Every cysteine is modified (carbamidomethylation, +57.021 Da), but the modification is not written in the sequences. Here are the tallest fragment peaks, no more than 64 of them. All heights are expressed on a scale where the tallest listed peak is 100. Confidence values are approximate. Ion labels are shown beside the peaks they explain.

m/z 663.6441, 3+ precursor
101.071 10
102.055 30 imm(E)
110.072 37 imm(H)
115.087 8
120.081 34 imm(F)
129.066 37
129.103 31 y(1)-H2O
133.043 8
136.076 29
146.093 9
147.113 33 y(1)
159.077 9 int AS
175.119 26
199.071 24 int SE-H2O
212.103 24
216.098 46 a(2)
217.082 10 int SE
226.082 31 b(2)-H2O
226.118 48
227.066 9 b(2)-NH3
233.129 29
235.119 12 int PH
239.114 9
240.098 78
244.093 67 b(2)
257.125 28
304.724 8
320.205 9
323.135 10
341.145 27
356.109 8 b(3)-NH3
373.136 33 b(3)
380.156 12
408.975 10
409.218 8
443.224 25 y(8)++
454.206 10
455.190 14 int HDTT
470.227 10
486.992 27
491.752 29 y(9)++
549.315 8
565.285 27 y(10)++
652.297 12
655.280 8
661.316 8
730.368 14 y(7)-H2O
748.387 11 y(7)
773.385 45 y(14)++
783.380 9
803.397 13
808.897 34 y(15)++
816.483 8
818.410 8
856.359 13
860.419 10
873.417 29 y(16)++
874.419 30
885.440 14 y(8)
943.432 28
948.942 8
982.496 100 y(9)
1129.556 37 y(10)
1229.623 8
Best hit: NEEASETVFPHDTTANVK
Confidence in the match: 90%
Next best: none
Error: -0.9 ppm | Protein: Breast cancer type 2 susceptibility protein (BRCA2, P51587) | Protein positions: 213-230 | Organism: Homo sapiens | Residues whose order the peaks leave open: N1-E2, S5-V8, D12-V17

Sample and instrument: Material from Homo sapiens was analysed. U2OS cells expressing lysine-deficient tagged SUMO; SUMO conjugates purified, digested, SUMO-modified peptides enriched and analysed unfractionated and in fractions by nanoLC-MS/MS on a Q Exactive HF. The peptides come from proteins digested with trypsin. MS/MS fragmentation: HCD.